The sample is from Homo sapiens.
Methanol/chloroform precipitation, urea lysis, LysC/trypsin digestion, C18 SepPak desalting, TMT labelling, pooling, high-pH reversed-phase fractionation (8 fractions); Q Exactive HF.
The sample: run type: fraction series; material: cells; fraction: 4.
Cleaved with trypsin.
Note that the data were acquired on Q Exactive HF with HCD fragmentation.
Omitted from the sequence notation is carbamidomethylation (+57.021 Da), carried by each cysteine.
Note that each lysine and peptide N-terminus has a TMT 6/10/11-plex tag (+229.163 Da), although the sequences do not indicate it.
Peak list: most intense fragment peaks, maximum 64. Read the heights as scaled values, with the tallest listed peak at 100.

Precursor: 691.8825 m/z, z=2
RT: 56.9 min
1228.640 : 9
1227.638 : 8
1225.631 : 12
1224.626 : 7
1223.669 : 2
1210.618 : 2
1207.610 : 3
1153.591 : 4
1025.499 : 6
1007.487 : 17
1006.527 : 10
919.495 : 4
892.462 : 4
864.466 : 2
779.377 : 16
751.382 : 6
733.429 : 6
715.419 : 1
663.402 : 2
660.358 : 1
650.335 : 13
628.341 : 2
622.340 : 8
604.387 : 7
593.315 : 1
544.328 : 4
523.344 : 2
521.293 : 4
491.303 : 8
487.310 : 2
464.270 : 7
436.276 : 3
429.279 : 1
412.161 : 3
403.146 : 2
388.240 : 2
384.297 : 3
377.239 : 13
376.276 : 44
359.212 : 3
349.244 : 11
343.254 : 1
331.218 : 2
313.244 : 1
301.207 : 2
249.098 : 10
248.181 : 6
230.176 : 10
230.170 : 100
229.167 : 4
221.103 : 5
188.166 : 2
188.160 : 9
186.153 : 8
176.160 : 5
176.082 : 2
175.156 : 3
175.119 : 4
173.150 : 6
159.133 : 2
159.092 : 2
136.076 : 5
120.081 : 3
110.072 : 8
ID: FSGEELDK (confident)
Error: +0.7 ppm
From protein: Alpha-2-macroglobulin receptor-associated protein (LRPAP1, P30533)
Residues: 164-171
Taxon: Homo sapiens
Identified fragments: y1 376.276; y2 491.303; y3 604.387; y4 733.429; y6 919.495; y7 1006.527; b1 377.239; b2 464.270; b3 521.293; b4 650.335; b5 779.377; b6 892.462; b7 1007.487; y4-H2O 715.419; a1 349.244; a2 436.276; a4 622.340; a5 751.382; a6 864.466; int. SGEE 403.146; imm F 120.081; intact tag 230.170